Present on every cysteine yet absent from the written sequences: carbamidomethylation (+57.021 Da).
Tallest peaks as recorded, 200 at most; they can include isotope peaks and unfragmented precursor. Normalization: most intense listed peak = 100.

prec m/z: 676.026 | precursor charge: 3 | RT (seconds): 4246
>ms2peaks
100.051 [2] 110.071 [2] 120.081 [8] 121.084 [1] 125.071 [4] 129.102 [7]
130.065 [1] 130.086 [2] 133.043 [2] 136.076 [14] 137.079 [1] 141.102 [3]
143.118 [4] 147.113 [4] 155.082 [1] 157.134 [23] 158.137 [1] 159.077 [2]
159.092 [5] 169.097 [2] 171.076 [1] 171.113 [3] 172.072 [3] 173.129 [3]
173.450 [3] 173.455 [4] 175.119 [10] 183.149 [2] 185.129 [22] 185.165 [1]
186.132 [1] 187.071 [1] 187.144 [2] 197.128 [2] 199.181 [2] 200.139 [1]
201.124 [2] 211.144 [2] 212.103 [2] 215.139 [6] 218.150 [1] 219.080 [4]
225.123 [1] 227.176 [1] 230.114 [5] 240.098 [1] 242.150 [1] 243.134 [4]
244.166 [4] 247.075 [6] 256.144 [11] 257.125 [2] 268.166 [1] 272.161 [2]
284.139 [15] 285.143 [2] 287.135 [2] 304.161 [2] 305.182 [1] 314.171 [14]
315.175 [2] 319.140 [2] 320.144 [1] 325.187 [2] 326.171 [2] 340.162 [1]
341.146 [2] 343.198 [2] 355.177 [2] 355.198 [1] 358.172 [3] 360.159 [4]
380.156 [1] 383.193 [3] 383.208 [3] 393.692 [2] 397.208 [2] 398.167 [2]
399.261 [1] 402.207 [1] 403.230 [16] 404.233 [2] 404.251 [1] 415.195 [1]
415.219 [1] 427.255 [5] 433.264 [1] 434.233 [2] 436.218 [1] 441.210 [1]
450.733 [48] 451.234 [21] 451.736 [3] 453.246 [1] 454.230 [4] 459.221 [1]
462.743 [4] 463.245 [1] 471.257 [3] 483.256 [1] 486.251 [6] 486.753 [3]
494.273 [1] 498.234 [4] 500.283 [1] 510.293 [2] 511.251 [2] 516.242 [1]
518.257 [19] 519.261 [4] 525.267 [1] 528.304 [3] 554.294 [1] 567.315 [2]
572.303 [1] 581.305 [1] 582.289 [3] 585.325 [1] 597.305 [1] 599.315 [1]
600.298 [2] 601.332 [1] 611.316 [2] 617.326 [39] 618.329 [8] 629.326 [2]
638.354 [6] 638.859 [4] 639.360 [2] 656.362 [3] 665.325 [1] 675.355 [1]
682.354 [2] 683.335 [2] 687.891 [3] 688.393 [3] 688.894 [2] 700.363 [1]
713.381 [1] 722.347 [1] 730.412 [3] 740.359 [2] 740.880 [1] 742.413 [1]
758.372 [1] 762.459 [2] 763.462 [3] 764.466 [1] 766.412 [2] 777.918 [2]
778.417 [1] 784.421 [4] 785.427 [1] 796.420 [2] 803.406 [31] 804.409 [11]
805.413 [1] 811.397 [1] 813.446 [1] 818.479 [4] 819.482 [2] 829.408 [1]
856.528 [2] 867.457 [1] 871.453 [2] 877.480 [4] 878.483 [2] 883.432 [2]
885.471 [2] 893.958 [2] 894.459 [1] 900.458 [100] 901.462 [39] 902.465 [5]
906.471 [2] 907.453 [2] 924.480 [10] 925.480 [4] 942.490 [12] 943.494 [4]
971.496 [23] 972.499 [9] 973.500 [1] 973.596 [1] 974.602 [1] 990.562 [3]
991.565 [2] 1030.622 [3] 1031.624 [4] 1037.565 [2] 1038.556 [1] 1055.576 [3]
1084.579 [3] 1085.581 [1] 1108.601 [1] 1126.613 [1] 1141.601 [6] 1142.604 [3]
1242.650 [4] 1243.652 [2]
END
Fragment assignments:
175.119 → y1
304.161 → y2
403.230 → y3
518.257 → y4
617.326 → y5
803.406 → y6
402.207 → y6^2
900.458 → y7
450.733 → y7^2
971.496 → y8
486.251 → y8^2
1084.579 → y9
1141.601 → y10
1242.650 → y11
185.129 → b2
314.171 → b3
427.255 → b4
528.304 → b5
656.362 → b6
784.421 → b7
885.471 → b8
942.490 → b9
1055.576 → b10
1126.613 → b11
287.135 → y2-NH3
599.315 → y5-H2O
600.298 → y5-NH3
393.692 → y6-NH3^2
883.432 → y7-NH3
740.880 → y13-H2O^2
510.293 → b5-H2O
638.354 → b6-H2O
766.412 → b7-H2O
867.457 → b8-H2O
924.480 → b9-H2O
1037.565 → b10-H2O
1108.601 → b11-H2O
157.134 → a2
399.261 → a4
141.102 → int(AP-CO)
143.118 → int(GI-CO)
159.077 → int(TG)
169.097 → int(AP)
171.113 → int(GI)
187.144 → int(LT-CO)
197.128 → int(LT-H2O)
212.103 → int(TQ-H2O)
215.139 → int(LT)
225.123 → int(LE-H2O)
230.114 → int(TQ)
242.150 → int(GIA)
243.134 → int(LE)
256.144 → int(PW-CO)
257.125 → int(QQ)
272.161 → int(TGI)
284.139 → int(PW)
325.187 → int(LTQ-H2O)
340.162 → int(TQQ-H2O)
343.198 → int(LTQ)
355.177 → int(APW)
358.172 → int(TQQ)
383.208 → int(PWV)
415.195 → int(QQTG)
459.221 → int(TQQT)
471.257 → int(LTQQ)
498.234 → int(PWVD)
597.305 → int(PWVDV)
159.092 → immonium W
158.137 → a2 iso1
186.132 → b2 iso1
285.143 → int(PW) iso1
315.175 → b3 iso1
404.233 → y3 iso1
451.234 → y7^2 iso1
451.736 → y7^2 iso2
486.753 → y8^2 iso1
519.261 → y4 iso1
618.329 → y5 iso1
639.360 → b6-H2O iso1
785.427 → b7 iso1
804.409 → y6 iso1
805.413 → y6 iso2
901.462 → y7 iso1
902.465 → y7 iso2
925.480 → b9-H2O iso1
943.494 → b9 iso1
972.499 → y8 iso1
973.500 → y8 iso2
1085.581 → y9 iso1
1142.604 → y10 iso1
1243.652 → y11 iso1
Proposed sequence: ALELTQQTGIAPWVDVER (99%)
Molecular formula: C90H144N24O29
Share of listed intensity explained: 73%
Backbone bonds with an ion: 16 of 17
Protein's organism: Sulfurospirillum multivorans
Neutral mass: 2025.056 Da

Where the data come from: Species in the dataset: Sulfurospirillum multivorans and Sulfurospirillum cavolei NBRC 109482. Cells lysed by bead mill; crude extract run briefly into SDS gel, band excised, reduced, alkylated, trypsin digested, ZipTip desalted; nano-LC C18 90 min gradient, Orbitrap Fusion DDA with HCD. Sample conditions: material: cells; extract: crude extract, short SDS gel cleanup. Digestion of the proteins employed trypsin. The instrument in this experiment was Orbitrap Fusion; ions were fragmented by HCD.